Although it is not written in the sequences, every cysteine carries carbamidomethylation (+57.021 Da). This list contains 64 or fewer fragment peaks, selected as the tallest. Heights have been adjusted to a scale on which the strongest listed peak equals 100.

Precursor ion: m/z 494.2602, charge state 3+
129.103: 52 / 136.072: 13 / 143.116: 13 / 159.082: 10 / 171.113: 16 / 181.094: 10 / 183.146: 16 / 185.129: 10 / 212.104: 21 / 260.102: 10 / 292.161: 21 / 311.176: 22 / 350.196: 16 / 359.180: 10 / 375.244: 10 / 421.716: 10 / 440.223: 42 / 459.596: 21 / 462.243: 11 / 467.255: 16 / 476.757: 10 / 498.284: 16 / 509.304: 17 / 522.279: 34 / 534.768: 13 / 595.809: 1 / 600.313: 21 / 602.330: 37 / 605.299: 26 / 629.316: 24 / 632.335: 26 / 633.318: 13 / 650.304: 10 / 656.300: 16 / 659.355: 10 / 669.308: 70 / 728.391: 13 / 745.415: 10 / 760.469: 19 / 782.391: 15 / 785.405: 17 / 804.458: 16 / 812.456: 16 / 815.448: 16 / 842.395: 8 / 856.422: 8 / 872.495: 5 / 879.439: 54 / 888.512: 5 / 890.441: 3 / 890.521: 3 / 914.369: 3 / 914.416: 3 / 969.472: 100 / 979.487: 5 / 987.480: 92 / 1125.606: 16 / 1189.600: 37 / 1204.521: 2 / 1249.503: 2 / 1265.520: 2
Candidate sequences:
1. YKPNVPIM[Oxidation]M[Oxidation]VTR - 99%
PTMs: oxidation on M8 and oxidation on M9 | Molecular formula: C65H109N17O18S2 | Calculated mass: 1479.7578 Da | Mass error: +0.7 ppm | Matched intensity: 33% | Neutral mass: 1479.759 Da
Peak identities: 292.161 = b2 | 350.196 = b6^2 | 440.223 = y7^2 | 522.279 = y4 | 602.330 = b5 | 659.355 = y11^2 | 669.308 = y5 | 782.391 = y6 | 812.456 = b7 | 815.448 = y7-64 | 879.439 = y7 | 1125.606 = y10-64 | 1189.600 = y10

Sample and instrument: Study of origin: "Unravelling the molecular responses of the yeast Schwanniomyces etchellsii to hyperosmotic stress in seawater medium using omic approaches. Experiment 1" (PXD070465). For digestion, trypsin was used. MS instrument: TripleTOF 6600+.